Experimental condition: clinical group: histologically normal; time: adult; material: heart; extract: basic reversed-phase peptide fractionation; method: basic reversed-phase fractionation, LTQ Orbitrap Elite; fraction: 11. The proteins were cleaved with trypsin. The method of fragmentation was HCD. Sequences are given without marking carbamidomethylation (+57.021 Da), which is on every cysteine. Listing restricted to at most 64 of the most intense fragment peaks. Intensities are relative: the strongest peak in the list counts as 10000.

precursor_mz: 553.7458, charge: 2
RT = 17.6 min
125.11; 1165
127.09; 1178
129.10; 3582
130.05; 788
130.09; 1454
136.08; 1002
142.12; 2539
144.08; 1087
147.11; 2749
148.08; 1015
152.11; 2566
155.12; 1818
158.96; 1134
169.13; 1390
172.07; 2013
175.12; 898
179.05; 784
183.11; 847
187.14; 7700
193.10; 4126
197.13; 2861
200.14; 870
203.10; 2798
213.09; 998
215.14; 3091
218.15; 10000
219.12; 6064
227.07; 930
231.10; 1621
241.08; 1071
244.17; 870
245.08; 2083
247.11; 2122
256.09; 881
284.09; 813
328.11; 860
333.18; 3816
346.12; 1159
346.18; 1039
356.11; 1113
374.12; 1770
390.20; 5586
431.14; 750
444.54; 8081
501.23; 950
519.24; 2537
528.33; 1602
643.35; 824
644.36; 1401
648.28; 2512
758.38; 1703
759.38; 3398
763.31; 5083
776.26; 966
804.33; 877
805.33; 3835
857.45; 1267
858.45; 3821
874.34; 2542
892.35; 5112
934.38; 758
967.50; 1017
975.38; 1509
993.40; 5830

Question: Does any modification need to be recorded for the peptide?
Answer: Yes, it bears deamidation on N8.

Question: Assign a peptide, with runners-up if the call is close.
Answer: LTEDEEGN[Deamidated]AK (almost certain, 99%)

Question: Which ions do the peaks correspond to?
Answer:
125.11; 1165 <none>
127.09; 1178 <none>
129.10; 3582 <y1-18>
130.05; 788 <none>
130.09; 1454 <y1-17>
136.08; 1002 <none>
142.12; 2539 <none>
144.08; 1087 <none>
147.11; 2749 <y1>
148.08; 1015 <none>
152.11; 2566 <none>
155.12; 1818 <none>
158.96; 1134 <none>
169.13; 1390 <none>
172.07; 2013 <none>
175.12; 898 <none>
179.05; 784 <none>
183.11; 847 <none>
187.14; 7700 <a2>
193.10; 4126 <none>
197.13; 2861 <b2-18>
200.14; 870 <y2-18>
203.10; 2798 <int. TE-28>
213.09; 998 <int. TE-18>
215.14; 3091 <b2>
218.15; 10000 <y2>
219.12; 6064 <none>
227.07; 930 <int. ED-18>
231.10; 1621 <int. TE>
241.08; 1071 <none>
244.17; 870 <none>
245.08; 2083 <int. ED>
247.11; 2122 <none>
256.09; 881 <none>
284.09; 813 <none>
328.11; 860 <int. TED-18>
333.18; 3816 <y3>
346.12; 1159 <int. TED>
346.18; 1039 <none>
356.11; 1113 <int. EDE-18>
374.12; 1770 <int. EDE>
390.20; 5586 <y4>
431.14; 750 <int. DEEG>
444.54; 8081 <none>
501.23; 950 <y5-18>
519.24; 2537 <y5>
528.33; 1602 <none>
643.35; 824 <none>
644.36; 1401 <none>
648.28; 2512 <y6>
758.38; 1703 <none>
759.38; 3398 <none>
763.31; 5083 <y7>
776.26; 966 <none>
804.33; 877 <none>
805.33; 3835 <none>
857.45; 1267 <none>
858.45; 3821 <none>
874.34; 2542 <y8-18>
892.35; 5112 <y8>
934.38; 758 <none>
967.50; 1017 <none>
975.38; 1509 <y9-18>
993.40; 5830 <y9>

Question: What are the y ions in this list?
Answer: y1, y2, y3, y4, y5, y6, y7, y8 and y9.